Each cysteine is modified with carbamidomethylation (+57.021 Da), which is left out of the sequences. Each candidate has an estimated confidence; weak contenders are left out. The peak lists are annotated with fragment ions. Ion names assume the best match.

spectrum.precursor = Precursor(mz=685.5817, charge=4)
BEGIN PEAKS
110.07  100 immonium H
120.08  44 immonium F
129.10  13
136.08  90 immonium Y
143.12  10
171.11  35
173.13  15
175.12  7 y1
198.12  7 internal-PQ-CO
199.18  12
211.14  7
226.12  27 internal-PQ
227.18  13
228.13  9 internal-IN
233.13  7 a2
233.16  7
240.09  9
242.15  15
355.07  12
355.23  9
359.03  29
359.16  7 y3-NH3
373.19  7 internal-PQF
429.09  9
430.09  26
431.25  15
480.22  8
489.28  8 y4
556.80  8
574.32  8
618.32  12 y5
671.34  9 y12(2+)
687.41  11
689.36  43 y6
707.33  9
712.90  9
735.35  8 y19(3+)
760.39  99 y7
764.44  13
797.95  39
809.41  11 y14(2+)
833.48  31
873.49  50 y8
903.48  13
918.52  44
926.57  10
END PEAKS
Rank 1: YPQFSTFNHYLTETHLAAEINSR
Posterior probability: 90%
Other possibilities: none
PTMs: none | Formula: C124H179N33O38 | Calculated mass: 2738.3089 Da | Error: -4.1 ppm | Explained intensity: 55% | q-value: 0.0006 | From protein: FAS1 domain-containing protein (LOC101265484, A0A3Q7J5H8) | Protein positions: 37-59 | Organism: Solanum lycopersicum

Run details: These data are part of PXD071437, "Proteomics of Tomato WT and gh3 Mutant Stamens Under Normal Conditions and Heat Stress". Source species: Solanum lycopersicum. Protein digestion was performed with trypsin. Run on Q Exactive.